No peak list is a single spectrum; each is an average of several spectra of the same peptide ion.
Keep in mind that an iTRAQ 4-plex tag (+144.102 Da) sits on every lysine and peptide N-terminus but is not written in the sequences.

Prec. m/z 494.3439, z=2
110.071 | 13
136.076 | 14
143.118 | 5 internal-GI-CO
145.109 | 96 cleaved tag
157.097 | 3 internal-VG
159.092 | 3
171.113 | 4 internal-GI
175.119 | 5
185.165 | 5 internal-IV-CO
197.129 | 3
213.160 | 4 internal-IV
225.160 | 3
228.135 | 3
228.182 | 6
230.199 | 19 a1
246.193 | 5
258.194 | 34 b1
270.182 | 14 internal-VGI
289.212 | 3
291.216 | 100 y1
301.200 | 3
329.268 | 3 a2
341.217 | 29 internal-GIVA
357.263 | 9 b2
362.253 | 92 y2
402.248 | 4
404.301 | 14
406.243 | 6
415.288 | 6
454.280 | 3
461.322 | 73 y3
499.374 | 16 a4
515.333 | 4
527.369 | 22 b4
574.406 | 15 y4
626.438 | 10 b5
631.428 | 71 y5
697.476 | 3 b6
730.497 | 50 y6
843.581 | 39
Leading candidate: LVGIVAK, probability 99%
Formula: C41[13C]6H86N10[15N]2O10
Monoisotopic mass: 986.6732 Da
Share of listed intensity explained: 83%
Stretches of unproven order: none

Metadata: Species of origin: Plasmodium falciparum. Method used for fragmentation: HCD.